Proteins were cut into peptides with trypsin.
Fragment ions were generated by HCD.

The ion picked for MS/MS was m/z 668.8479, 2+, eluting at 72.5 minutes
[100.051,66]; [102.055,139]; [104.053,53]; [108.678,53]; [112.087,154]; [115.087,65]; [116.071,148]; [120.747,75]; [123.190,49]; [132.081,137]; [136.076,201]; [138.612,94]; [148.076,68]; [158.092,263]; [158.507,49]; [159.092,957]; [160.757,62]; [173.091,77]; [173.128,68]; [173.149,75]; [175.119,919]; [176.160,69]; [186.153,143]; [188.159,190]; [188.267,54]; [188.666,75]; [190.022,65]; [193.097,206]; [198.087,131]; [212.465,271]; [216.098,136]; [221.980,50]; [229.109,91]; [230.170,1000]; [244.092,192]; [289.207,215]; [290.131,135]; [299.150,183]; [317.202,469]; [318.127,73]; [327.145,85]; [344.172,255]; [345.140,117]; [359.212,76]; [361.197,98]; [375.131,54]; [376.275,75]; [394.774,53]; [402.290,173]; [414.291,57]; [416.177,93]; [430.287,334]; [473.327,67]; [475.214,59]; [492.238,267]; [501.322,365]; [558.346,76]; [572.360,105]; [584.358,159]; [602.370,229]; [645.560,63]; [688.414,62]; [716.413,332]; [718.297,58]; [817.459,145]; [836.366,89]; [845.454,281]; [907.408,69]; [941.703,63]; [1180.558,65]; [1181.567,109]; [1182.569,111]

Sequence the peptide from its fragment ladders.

The precursor has m/z 668.8479 and charge 2+, which gives a neutral mass of 1335.681 Da.

Start at 19.018 (water plus a proton) and follow the y series from the C-terminus:
y1 175.119: +156.101 = R
y2 361.197: +186.078 = W
y3 492.238: +131.041 = M
y 836.366: +344.128 = a stretch that the mass alone does not identify
y 907.408: +71.042 = A
End of the y ladder to MH+: 429.28 = a gap, perhaps L/I + S, or T + V, after taking off the terminal +229.16

b-ion ladder, read starting at the N-terminus, from a single proton (1.007):
b1 317.202: +316.195 = S with the terminal +229.16
b2 430.287: +113.085 = L/I
b3 501.322: +71.035 = A
b4 602.370: +101.048 = T
b5 716.413: +114.043 = N
b6 845.454: +129.041 = E
From the final b ion to the whole peptide (MH+ minus water): 473.22 = a stretch that the mass alone does not identify

Peptide: (tmt)-SLATNEMWR | calculated mass: 1335.681 Da. The steps do not tell L from I, so the letters chosen there are not shown by the ladders.

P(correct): 99%
Peaks accounted for: {"immonium E": 102.06, "immonium M": 104.05, "immonium R-NH3": 112.09, "y1-NH3": 158.09, "immonium W": 159.09, "internal AT": 173.09, "y1": 175.12, "internal TN-H2O": 198.09, "internal TN": 216.10, "intact tag": 230.17, "internal NE": 244.09, "a1": 289.21, "internal MW-CO": 290.13, "b1": 317.20, "internal MW": 318.13, "y2-NH3": 344.17, "internal TNE": 345.14, "y2": 361.20, "internal NEM": 375.13, "a2": 402.29, "internal ATNE": 416.18, "b2": 430.29, "a3": 473.33, "y3-NH3": 475.21, "y3": 492.24, "b3": 501.32, "b4-H2O": 584.36, "b4": 602.37, "a5": 688.41, "b5": 716.41, "y5-NH3": 718.30, "a6": 817.46, "y6": 836.37, "b6": 845.45, "y7": 907.41}